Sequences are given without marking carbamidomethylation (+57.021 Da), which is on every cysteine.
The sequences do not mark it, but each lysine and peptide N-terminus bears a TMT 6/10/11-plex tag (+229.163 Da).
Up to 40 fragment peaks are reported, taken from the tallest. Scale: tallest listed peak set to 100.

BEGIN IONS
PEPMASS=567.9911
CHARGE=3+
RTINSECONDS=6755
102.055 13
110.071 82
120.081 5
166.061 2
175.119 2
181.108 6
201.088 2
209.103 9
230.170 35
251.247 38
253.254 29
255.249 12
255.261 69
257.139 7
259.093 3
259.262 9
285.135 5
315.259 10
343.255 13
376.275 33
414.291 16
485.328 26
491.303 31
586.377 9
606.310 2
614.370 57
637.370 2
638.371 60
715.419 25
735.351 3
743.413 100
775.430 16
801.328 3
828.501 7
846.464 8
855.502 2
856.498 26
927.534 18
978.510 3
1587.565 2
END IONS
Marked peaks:
- E immonium, 102.055
- H immonium, 110.071
- F immonium, 120.081
- int AH-28, 181.108
- int AE, 201.088
- int AH, 209.103
- cleaved tag, 230.170
- int HF-28, 257.139
- int EE, 259.093
- int HF, 285.135
- a(1), 315.259
- b(1), 343.255
- y(1), 376.275
- b(2), 414.291
- b(3), 485.328
- y(2), 491.303
- a(4), 586.377
- b(4), 614.370
- y(3), 638.371
- a(5), 715.419
- b(5), 743.413
- y(4), 775.430
- a(6), 828.501
- y(5), 846.464
- b(6), 856.498
- b(7), 927.534
Peptide call: IAAEEIAHFDK
Confidence: 99%
PTMs: only the fixed ones
Chemical formula: C72[13C]8H126N16[15N]2O22
Explained intensity: 78%
Cleavage: one end was not made by the enzyme

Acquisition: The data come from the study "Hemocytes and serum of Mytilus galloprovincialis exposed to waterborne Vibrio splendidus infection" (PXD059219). Source species: Mytilus galloprovincialis. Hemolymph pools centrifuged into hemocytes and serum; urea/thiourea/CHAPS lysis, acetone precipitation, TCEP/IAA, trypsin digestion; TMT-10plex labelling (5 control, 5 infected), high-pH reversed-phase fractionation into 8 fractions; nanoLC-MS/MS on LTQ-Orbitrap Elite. The proteins had been digested by trypsin. MS instrument: LTQ Orbitrap Elite.